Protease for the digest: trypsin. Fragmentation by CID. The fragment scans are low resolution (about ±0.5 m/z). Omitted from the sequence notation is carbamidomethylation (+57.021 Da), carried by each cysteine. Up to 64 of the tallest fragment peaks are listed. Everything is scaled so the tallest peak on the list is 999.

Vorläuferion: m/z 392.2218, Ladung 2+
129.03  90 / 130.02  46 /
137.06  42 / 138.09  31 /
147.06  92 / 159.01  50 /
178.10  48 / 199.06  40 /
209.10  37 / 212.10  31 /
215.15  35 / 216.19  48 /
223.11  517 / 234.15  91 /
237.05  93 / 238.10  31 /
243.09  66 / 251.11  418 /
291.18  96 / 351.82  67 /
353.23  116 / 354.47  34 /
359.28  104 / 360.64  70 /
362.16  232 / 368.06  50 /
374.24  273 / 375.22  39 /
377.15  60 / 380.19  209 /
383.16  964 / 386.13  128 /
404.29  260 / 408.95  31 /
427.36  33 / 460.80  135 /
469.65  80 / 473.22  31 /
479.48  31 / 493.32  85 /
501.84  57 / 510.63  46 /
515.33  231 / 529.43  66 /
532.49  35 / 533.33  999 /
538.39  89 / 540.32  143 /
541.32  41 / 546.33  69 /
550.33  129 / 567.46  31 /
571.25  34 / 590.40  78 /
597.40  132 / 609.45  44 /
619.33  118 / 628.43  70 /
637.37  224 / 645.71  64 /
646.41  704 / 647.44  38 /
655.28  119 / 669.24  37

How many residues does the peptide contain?
Residues: 7.

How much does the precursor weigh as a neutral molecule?
782.429 Da, from (m/z − 1.00728) × 2.

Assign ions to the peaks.
y1 +K 147.06; y2 +S 234.15; y3 +G 291.18; y4 +I 404.29; y5 +E 533.33; y6 +I 646.41; b2 +HI 251.11; b3 +E 380.19; b4 +I 493.32; b5 +G 550.33; b6 +S 637.37; y1-H2O 129.03; y2-H2O 216.19; y5-H2O 515.33; y6-H2O 628.43; b3-H2O 362.16; b6-H2O 619.33; a2 223.11; precursor-H2O^2+ 383.16; y6 M+1 647.44

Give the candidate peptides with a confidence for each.
HIEIGSK
Assignment confidence: 99%
Competing matches: none found